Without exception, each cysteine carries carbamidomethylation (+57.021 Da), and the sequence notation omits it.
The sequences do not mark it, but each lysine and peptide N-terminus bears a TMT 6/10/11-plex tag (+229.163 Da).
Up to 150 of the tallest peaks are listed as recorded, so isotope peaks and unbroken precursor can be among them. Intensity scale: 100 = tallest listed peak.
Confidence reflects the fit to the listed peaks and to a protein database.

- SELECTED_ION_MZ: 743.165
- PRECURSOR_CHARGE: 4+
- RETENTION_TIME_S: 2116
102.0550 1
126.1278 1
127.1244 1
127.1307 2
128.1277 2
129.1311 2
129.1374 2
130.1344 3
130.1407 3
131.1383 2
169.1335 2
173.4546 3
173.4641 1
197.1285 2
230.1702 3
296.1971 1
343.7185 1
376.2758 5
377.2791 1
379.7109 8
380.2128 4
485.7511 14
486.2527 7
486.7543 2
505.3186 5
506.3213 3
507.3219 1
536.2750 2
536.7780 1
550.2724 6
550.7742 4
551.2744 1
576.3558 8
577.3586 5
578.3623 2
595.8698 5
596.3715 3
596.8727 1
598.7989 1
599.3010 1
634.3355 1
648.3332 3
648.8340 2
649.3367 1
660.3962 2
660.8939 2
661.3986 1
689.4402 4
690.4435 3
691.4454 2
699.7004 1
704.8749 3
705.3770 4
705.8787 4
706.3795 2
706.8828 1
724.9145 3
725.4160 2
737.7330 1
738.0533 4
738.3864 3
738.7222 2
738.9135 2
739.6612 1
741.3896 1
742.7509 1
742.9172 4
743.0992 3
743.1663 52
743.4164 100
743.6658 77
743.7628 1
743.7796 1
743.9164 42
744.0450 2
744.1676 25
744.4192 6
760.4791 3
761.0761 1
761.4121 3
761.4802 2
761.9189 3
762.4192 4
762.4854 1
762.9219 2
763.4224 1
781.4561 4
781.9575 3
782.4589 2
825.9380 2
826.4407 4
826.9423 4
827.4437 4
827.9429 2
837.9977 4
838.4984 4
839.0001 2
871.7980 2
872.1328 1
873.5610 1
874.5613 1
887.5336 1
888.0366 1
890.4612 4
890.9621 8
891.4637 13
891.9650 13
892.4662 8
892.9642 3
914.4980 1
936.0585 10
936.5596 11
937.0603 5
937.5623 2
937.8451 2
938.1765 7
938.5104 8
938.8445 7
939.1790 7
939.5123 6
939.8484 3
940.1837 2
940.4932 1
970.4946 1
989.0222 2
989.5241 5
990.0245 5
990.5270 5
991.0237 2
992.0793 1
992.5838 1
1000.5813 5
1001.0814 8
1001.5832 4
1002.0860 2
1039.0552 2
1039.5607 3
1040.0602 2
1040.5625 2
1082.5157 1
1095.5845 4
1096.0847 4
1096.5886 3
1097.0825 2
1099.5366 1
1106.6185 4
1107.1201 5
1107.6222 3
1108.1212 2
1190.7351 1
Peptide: none found

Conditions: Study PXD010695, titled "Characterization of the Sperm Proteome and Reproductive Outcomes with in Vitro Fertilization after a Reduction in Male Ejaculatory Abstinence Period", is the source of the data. The sample derives from Homo sapiens. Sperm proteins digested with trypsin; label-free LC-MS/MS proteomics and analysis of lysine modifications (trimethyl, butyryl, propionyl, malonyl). Sample details: material: sperm from semen; clinical group: normal. Proteins were proteolysed with trypsin. Instrument used: Orbitrap Fusion. Fragmentation used: HCD.